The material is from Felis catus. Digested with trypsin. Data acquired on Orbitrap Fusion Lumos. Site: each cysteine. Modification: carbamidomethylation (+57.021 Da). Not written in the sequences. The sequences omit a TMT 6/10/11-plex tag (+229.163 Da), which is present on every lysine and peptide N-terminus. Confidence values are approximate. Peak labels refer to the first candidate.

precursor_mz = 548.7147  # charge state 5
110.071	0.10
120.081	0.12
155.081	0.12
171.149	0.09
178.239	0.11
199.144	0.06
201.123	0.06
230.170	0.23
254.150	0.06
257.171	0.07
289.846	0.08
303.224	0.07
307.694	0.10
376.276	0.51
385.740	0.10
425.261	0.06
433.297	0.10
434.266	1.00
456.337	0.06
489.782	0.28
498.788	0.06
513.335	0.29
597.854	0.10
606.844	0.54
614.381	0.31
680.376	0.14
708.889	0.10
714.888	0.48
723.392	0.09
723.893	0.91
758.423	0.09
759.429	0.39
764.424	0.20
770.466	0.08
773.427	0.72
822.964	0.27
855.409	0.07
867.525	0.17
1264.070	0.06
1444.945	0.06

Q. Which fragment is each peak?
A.
y1 +K	376.276
y2 +H	513.335
y2++	257.171
y3 +T	614.381
y3++	307.694
y5 +GV	770.466
y5++	385.740
y6 +P	867.525
y6++	434.266
y6+++	289.846
y7++ +E	498.788
y9++ +VV	597.854
b2 +IL	456.337
b8++	606.844
b9++ +F	680.376
b10++ +S	723.893
b11++ +V	773.427
b12++ +V	822.964
y6-H2O++	425.261
y7-H2O++	489.782
b10-H2O++	714.888
b11-H2O++	764.424
int. PG	155.081
int. VV-CO	171.149
int. VV	199.144
int. VT	201.123
int. PGV	254.150
immonium H	110.071
immonium F	120.081
whole tag	230.170

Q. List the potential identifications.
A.
  ILELNREDFSVVVEPGVTHK, 0.99